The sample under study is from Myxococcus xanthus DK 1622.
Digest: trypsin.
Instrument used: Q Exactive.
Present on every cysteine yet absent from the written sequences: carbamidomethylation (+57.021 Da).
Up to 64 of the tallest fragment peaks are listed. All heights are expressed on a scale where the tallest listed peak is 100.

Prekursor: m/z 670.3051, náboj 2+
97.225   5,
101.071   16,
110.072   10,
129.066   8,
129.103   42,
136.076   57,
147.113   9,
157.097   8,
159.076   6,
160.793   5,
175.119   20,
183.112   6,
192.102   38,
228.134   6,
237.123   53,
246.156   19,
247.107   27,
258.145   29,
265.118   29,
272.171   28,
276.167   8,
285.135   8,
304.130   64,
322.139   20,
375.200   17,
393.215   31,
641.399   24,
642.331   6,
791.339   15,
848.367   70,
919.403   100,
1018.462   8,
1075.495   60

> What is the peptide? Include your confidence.
YTGVAGCQQEAR
How sure: 99%

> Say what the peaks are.
919.40 = y8 | 848.37 = y7 | 304.13 = b3-H2O | 1075.50 = y10 | 136.08 = imm(Y) | 237.12 = a2 | 129.10 = int. GV-CO | 258.15 = int. TGV | 265.12 = b2 | 247.11 = b2-H2O | 175.12 = y1 | 322.14 = b3 | 246.16 = y2 | 375.20 = y3 | 101.07 = imm(Q) | 791.34 = y6 | 129.07 = int. AG | 157.10 = int. GV | 159.08 = int. TG | 228.13 = int. GVA

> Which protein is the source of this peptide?
5`-nucleotidase family protein (MXAN_5325, Q1D1J8), residues 584 to 595.

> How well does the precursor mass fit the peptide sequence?
The computed m/z is 670.3066; the error is therefore -2.2 ppm.